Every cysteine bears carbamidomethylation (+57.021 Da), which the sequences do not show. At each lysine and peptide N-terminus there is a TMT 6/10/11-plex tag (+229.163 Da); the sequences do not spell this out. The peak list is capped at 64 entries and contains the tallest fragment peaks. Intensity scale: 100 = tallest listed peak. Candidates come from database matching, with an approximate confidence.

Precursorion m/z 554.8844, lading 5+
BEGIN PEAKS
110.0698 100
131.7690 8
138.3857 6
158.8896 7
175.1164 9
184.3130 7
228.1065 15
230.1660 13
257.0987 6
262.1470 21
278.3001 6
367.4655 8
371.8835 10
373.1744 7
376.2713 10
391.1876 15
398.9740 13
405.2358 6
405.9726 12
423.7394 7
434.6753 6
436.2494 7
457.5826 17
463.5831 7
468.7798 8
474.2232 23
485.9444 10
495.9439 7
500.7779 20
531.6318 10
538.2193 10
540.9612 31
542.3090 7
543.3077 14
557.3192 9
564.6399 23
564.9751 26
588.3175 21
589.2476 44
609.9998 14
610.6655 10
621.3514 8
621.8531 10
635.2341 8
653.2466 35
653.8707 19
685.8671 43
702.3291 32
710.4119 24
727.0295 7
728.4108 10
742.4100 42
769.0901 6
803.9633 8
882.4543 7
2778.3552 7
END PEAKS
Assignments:
175.1164: y1 +R
262.1470: y2 +S
391.1876: y3 +E
538.2193: y4 +M[Oxidation]
653.2466: y5 +D
500.7779: b4^2+
557.3192: b5^2+ +I
371.8835: b5^3+
621.3514: b6^2+ +Q
685.8671: b7^2+ +E
457.5826: b7^3+
742.4100: b8^2+ +L
540.9612: b9^3+ +H
564.6399: b10^3+ +A
588.3175: b11^3+ +A
373.1744: y3-18
474.2232: y4-64
589.2476: y5-64
635.2341: y5-18
702.3291: y6-64
423.7394: b3-17^2+
110.0698: imm H
230.1660: cleaved tag
564.9751: b10^3+ 13C
621.8531: b6^2+ 13C
Peptide candidates:
1. KM[Oxidation]EHIQELHAAEILDM[Oxidation]ESR (confidence 99%)
Modified residues: oxidation on M2 and oxidation on M16
Elemental formula: C112[13C]8H198N30[15N]2O38S2
Mass error: -12.2 ppm
Matched intensity: 67%
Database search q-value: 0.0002
From protein: A-kinase anchor protein 9 (Akap9, Q70FJ1)
Precursor neutral mass: 2769.386 Da
Residues whose order the peaks leave open: K1-H4, E12-L14

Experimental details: Sample species: Mus musculus. The sample: run type: fraction series; material: striatum; mixed conditions: vehicle + L-dopa and sitagliptin + L-dopa; fraction: fraction 11. Digestion was done with trypsin. Instrument = Orbitrap Exploris 240; fragmentation = HCD.